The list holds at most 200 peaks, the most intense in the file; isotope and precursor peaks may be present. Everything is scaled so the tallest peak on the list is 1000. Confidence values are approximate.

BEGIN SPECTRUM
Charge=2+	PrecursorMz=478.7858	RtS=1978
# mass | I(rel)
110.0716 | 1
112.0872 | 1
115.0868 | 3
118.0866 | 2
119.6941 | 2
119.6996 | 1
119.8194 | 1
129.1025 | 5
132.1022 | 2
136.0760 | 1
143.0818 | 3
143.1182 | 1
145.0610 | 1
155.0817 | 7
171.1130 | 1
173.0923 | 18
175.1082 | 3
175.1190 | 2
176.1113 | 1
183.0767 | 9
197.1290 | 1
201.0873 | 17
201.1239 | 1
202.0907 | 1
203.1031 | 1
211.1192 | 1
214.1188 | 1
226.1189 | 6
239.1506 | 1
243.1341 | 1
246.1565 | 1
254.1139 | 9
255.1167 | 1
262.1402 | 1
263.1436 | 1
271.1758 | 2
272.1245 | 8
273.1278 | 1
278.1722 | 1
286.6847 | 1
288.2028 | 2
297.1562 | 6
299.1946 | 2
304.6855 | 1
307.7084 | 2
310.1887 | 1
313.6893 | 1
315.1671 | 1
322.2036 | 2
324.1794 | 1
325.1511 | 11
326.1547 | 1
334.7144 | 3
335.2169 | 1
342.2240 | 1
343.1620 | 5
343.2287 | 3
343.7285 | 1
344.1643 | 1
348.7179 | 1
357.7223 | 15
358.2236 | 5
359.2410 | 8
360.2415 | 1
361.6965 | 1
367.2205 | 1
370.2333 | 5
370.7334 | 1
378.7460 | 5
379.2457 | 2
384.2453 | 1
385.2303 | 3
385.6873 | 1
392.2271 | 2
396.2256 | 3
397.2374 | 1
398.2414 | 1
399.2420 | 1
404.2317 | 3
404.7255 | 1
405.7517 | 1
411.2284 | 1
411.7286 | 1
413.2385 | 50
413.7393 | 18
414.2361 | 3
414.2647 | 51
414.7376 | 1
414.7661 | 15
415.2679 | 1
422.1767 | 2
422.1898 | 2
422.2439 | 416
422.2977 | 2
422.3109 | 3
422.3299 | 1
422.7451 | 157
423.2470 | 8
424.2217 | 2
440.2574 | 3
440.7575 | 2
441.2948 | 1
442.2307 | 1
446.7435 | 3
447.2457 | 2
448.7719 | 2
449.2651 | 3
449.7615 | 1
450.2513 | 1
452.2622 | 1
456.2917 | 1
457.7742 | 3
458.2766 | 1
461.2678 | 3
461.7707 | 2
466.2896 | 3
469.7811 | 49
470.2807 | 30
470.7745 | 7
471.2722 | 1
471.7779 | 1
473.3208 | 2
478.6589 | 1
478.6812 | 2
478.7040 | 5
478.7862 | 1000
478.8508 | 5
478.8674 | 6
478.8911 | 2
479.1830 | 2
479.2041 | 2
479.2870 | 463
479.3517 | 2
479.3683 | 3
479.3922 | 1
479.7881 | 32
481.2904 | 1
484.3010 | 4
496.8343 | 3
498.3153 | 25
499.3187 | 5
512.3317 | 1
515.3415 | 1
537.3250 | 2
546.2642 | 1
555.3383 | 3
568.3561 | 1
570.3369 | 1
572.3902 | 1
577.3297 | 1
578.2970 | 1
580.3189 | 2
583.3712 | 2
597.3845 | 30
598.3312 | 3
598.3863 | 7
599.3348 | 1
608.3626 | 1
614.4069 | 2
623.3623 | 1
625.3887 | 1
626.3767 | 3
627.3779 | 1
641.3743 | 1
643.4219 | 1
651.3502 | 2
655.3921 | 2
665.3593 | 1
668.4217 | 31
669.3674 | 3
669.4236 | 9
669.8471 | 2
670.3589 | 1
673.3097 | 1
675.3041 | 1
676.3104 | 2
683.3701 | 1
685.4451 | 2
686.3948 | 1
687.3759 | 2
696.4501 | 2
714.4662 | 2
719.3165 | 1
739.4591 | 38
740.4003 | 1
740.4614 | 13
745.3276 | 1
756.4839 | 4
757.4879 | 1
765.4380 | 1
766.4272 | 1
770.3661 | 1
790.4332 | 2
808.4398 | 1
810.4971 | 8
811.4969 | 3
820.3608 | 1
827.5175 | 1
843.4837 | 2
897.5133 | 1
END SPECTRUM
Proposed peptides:
  EAAAVRARL: 99%
Mods: none | Molecular formula: C40H73N15O12 | Protein match: Neutral cholesterol ester hydrolase 1 (NCEH1, Q6PIU2) | Organism: Homo sapiens | Neutral mass: 955.557 Da | Order not fixed by the main ion series: none
Matched peaks: 112.0872: immonium R-17, 115.0868: internal AA-28, 132.1022: y1, 143.0818: internal AA, 143.1182: internal AV-28, 171.1130: internal AV, 173.0923: a2, 183.0767: b2-18, 201.0873: b2, 202.0907: b2 iso1, 214.1188: internal AAA, 254.1139: b3-18, 255.1167: b3-18 iso1, 271.1758: y2-17, 272.1245: b3, 273.1278: b3 iso1, 288.2028: y2, 299.1946: y5-17^2+, 307.7084: y5^2+, 315.1671: a4, 325.1511: b4-18, 326.1547: b4-18 iso1, 334.7144: y6-17^2+, 335.2169: y6-17^2+ iso1, 343.1620: b4, 343.2287: y6^2+, 343.7285: y6^2+ iso1, 344.1643: b4 iso1, 359.2410: y3, 360.2415: y3 iso1, 370.2333: y7-17^2+, 370.7334: y7-17^2+ iso1, 378.7460: y7^2+, 379.2457: y7^2+ iso1, 384.2453: internal RAR, 404.2317: b8-18^2+, 404.7255: b8-17^2+, 405.7517: y8-17^2+, 413.2385: b8^2+, 413.7393: b8^2+ iso1, 414.2361: a5, 414.2647: y8^2+, 414.7661: y8^2+ iso1, 415.2679: y8^2+ iso2, 424.2217: b5-18, 442.2307: b5, 469.7811: precursor-18^2+, 470.2807: precursor-18^2+ iso1, 478.7862: precursor^2+, 498.3153: y4-17, 499.3187: y4-17 iso1, 515.3415: y4, 570.3369: a6, 580.3189: b6-18, 597.3845: y5-17, 598.3312: b6, 598.3863: y5-17 iso1, 599.3348: b6 iso1, 614.4069: y5, 641.3743: a7, 668.4217: y6-17, 669.3674: b7, 669.4236: y6-17 iso1, 685.4451: y6, 739.4591: y7-17, 740.4614: y7-17 iso1, 756.4839: y7, 757.4879: y7 iso1, 808.4398: b8-17, 810.4971: y8-17, 811.4969: y8-17 iso1, 827.5175: y8

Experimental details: Organism of origin: Homo sapiens. Sample details: extract: HLA-I bound peptides (immunoprecipitation). Was there a digestion step? No, the peptides were measured without protease treatment. MS2 spectra: HCD, acquired on Orbitrap Fusion Lumos.